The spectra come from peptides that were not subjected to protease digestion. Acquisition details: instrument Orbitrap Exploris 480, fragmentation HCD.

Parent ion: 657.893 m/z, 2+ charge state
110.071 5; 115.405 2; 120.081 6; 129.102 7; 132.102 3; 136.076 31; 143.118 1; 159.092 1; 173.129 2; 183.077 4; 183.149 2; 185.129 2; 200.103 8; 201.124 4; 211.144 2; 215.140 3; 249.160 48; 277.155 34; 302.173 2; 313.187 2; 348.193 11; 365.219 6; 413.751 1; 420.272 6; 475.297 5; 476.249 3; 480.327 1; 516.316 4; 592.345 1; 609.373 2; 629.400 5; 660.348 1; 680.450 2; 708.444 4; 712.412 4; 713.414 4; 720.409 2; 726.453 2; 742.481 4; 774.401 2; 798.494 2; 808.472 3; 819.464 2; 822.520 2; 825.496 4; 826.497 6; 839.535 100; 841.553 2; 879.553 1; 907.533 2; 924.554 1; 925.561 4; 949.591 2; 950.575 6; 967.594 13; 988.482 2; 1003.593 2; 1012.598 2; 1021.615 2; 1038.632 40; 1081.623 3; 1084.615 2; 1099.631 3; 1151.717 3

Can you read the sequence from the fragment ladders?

Since the precursor at m/z 657.893 has charge 2+, its neutral mass is 1313.771 Da.

We read the y series from the C-terminus, starting from water plus a proton (19.018):
y1 132.102: +113.084 = L/I
y(n) 516.316: +384.214 = a gap (residues unknown)
y(n) 629.400: +113.084 = L/I
y(n) 742.481: +113.081 = L/I
y(n) 839.535: +97.054 = P
y(n) 967.594: +128.059 = Q
y(n) 1038.632: +71.038 = A
y(n) 1151.717: +113.085 = L/I
Going from the last y ion to the whole peptide (MH+): 163.06 = Y

b series, N-terminal residue first, counted from a proton (1.007):
b2 277.155: +276.148 = possibly L/I + Y (order not shown)
b3 348.193: +71.038 = A
b4 476.249: +128.056 = Q
b(n) 1084.615: +608.366 = a gap (residues unknown)
From the last b ion up to MH+ less water: 212.15 = possibly L/I + V (order not shown)

The complement of y 516.316 lies 285.14 from b 1084.615: possibly E + R, or V + W (order not shown)
The complement of y 132.102 lies 99.07 from b 1084.615: V

Reading, N- to C-terminus: YLAQPLL[285.14 Da]VL (unresolved stretches are given as masses). Each L may be isoleucine.

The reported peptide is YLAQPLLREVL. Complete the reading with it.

RE accounts for the 285.14 gap (calc. 285.144).
Peptide mass: 1313.771 Da (calculated).

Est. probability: 99%
Interpreted peaks:
  839.535 y7+
  249.160 a2+
  1038.632 y9+
  277.155 b2+
  136.076 imm. Y
  967.594 y8+
  348.193 b3+
  200.103 internal AQ
  420.272 y7++
  950.575 y8-NH3+
  475.297 y8-H2O++
  629.400 y5+
  742.481 y6+
  516.316 y4+
  708.444 internal PLLREV
  1151.717 y10+
  476.249 b4+
  132.102 y1+
  1084.615 b9+
  313.187 internal LAQ
  609.373 internal PLLRE
  211.144 internal PL
  183.149 internal PL-CO
  185.129 internal LA
  949.591 y8-H2O+
  592.345 b10++
  480.327 internal PLLR